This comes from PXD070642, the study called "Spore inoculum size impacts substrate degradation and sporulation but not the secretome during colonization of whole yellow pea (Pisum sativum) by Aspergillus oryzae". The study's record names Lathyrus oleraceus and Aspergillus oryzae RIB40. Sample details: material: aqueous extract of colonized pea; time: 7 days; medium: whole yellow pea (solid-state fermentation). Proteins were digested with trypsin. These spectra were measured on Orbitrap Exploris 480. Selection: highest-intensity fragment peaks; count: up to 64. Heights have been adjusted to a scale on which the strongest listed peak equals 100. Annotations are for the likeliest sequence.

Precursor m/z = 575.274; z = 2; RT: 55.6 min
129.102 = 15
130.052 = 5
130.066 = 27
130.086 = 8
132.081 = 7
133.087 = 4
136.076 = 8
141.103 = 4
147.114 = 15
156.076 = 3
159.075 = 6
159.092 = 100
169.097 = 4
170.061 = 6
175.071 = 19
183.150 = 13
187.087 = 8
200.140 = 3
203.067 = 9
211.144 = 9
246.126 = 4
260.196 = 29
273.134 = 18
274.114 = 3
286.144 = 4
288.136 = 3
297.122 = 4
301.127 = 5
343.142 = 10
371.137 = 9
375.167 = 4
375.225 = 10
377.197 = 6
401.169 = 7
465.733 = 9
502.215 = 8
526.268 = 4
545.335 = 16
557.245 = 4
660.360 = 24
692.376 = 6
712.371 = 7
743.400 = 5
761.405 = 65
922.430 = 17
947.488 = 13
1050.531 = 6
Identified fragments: 147.114: y1 +K, 260.196: y2 +I, 375.225: y3 +D, 545.335: y5 +GI, 660.360: y6 +D, 761.405: y7 +T, 947.488: y8 +W, 203.067: b2 +DS, 129.102: y1-H2O, 130.086: y1-NH3, 743.400: y7-H2O, 465.733: y8-NH3++, 371.137: b3-H2O, 175.071: a2, 288.136: WT internal, 375.167: SWT internal, 401.169: DGID internal, 159.092: imm. W
First choice: DSWTDGIDIK, 99%
Calculated monoisotopic mass: 1148.5350 Da | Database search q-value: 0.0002 | Protein match: Nuclease S1 (nucS, P24021)